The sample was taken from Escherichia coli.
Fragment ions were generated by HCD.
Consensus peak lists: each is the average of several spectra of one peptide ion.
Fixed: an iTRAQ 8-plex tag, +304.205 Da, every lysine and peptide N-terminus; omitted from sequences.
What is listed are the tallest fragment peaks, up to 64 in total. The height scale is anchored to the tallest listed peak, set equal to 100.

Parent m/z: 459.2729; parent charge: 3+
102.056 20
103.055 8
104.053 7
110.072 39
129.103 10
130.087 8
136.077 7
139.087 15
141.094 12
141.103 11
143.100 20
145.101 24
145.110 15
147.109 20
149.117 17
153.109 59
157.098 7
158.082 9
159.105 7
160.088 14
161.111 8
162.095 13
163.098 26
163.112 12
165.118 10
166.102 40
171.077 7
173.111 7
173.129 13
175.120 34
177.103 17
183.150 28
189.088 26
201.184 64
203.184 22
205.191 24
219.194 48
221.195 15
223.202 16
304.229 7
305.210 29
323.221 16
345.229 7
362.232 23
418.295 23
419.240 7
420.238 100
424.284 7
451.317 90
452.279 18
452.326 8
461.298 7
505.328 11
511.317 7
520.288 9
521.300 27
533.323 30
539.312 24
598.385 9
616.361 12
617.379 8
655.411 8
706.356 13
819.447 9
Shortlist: {"DLTSGFK": "99%"}
Modified residues: only the fixed ones | Formula: C48[13C]14H102N14[15N]2O18 | Share of listed intensity explained: 23% | Bond coverage: 5 of 6 | From protein: Phosphotransferase RcsD (rcsD, P39838) | Residues: 165-171 | Organism: Escherichia coli | Stretches of unproven order: T3-S4
Peaks accounted for:
| m/z | ion |
|---|---|
| 451.317 | y1+ |
| 598.385 | y2+ |
| 655.411 | y3+ |
| 420.238 | b1+ |
| 533.323 | b2+ |
| 616.361 | b3-H2O+ |
| 505.328 | a2+ |
| 305.210 | tag ion |
| 452.326 | y1+ isotope |